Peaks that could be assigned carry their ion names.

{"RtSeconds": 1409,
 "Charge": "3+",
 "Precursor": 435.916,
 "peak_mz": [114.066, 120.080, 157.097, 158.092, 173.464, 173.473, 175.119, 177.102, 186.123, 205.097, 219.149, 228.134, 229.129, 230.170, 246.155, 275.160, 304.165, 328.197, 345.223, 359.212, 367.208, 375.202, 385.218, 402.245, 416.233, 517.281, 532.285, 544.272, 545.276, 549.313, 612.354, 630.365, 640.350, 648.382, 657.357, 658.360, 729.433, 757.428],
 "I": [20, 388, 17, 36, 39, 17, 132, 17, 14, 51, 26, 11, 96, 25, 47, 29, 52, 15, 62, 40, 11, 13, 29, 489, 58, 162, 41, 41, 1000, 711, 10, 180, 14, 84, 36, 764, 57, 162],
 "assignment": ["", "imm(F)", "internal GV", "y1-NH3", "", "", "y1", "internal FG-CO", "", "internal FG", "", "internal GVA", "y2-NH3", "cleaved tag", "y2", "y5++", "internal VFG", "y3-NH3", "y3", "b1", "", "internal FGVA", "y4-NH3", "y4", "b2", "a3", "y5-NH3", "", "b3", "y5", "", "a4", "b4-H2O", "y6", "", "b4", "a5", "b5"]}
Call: [TMT6plex]-EGELVFGVAR - 0.99
Mods: a TMT 6/10/11-plex tag on the N-terminus; Elemental formula: C56[13C]4H97N14[15N]O17; Intensity explained: 96%; Bonds covered: 9 of 9; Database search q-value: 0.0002; Precursor neutral mass: 1304.726 Da

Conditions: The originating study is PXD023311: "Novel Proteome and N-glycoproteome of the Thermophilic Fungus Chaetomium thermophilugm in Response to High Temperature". Species: Thermochaetoides thermophila. Sample details: strain: CGMCC 3.17990; material: mycelium; medium: CCM medium; time: 3 days growth; temperature: 30, 50 and 55 °C mixed in one TMT set; fraction: 15. Peptides were generated by digestion with trypsin. Mass spectrometer Q Exactive Plus, fragmentation HCD.